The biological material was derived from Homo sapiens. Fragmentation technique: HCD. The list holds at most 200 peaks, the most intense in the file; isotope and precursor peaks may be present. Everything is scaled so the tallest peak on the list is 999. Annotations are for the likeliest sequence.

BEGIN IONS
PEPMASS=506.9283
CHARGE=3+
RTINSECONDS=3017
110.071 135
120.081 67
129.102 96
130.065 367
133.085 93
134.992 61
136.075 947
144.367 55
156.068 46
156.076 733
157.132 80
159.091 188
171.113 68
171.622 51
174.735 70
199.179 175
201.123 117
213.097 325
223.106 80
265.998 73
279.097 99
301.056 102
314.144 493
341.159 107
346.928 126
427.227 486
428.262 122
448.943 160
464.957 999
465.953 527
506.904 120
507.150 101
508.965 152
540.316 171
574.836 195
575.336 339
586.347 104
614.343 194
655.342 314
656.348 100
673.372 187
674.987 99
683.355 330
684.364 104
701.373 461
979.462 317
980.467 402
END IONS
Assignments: 110.071 is imm H; 136.075 is imm Y; 156.076 is y1; 159.091 is imm W; 201.123 is internal LS; 213.097 is y2; 279.097 is internal YD; 314.144 is y3; 427.227 is y4; 428.262 is b4; 540.316 is y5; 586.347 is a5; 614.343 is b5; 655.342 is y6; 656.348 is y6+i; 673.372 is a6; 683.355 is b6-H2O; 684.364 is b6-H2O+i; 701.373 is b6; 979.462 is b8
Match: RALSWSYDILTGH
Confidence: firm
Elemental formula: C69H103N19O20
Error: +0.3 ppm
Intensity explained: 55%
From protein: FERM domain-containing protein 3 (FRMD3, A2A2Y4)
Location: 506-518
Organism: Homo sapiens
Precursor neutral mass: 1517.763 Da
Order taken from the database: R1-S4